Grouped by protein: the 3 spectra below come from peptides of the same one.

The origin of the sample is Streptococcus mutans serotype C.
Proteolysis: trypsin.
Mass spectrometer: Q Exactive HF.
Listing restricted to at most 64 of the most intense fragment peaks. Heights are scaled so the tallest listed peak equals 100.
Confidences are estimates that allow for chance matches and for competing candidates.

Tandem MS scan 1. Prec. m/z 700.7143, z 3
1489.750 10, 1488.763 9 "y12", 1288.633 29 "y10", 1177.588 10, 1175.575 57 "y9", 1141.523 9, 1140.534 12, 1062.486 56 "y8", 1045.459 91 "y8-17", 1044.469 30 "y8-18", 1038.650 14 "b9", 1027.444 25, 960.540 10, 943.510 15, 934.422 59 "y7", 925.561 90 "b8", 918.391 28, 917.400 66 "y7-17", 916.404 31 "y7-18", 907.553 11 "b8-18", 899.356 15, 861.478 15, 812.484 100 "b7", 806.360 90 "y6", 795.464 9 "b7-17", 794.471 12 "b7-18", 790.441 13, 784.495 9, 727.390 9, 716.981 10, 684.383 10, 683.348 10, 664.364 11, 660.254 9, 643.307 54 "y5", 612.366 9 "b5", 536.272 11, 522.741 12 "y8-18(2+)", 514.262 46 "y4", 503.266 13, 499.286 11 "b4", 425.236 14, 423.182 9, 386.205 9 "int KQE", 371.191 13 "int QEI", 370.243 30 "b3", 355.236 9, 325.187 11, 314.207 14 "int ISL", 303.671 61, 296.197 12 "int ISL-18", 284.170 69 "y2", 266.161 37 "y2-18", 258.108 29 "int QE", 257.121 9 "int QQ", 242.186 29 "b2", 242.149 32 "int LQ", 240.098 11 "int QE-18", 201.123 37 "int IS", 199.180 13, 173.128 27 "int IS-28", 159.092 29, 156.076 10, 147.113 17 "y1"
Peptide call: LKQEISLLLQQYETEHK
Est. probability: 0.99

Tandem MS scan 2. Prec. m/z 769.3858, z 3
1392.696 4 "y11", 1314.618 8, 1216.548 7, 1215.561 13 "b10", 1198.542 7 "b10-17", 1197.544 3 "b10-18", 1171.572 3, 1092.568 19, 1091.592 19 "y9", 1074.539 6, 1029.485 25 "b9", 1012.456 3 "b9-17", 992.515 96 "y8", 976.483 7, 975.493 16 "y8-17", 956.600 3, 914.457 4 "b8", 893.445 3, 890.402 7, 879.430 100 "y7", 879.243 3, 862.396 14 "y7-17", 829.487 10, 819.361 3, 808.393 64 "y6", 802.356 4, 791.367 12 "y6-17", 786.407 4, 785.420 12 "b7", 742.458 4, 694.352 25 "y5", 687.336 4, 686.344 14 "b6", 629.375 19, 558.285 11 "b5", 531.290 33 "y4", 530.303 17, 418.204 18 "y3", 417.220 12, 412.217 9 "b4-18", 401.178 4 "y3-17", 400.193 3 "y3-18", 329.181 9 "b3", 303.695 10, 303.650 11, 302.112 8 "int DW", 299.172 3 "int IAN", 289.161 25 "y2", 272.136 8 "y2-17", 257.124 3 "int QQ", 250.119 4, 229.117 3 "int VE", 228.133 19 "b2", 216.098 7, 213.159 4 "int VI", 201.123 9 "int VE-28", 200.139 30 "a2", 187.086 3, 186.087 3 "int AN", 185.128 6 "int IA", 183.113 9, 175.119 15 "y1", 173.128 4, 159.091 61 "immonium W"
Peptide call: NLTTQQVEDWVIANYLENR
Est. probability: 0.99

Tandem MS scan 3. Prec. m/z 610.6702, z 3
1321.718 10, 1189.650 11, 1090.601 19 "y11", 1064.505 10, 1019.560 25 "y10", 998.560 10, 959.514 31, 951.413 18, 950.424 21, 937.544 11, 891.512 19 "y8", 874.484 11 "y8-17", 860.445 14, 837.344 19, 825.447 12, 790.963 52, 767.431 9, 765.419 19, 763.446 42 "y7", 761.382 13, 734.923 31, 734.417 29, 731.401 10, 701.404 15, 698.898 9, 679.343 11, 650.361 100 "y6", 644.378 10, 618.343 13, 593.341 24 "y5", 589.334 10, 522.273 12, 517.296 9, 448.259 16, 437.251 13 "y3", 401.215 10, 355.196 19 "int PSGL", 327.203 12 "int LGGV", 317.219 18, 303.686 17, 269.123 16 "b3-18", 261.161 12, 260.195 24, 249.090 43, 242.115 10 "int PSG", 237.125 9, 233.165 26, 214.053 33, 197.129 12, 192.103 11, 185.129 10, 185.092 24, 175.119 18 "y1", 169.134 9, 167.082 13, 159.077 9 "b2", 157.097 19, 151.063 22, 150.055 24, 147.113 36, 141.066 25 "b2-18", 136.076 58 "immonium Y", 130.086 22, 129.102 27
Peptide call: GTQPSGLVAGAQLGGVYVR
Est. probability: 0.90

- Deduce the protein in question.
  DUF4391 domain-containing protein (IGS65_002690, A0AAX1K4G0).

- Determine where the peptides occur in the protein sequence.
  LKQEISLLLQQYETEHK (46-62), GTQPSGLVAGAQLGGVYVR (198-216), NLTTQQVEDWVIANYLENR (280-298).

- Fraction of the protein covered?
  They cover 15% of the protein, 55 of its 378 residues.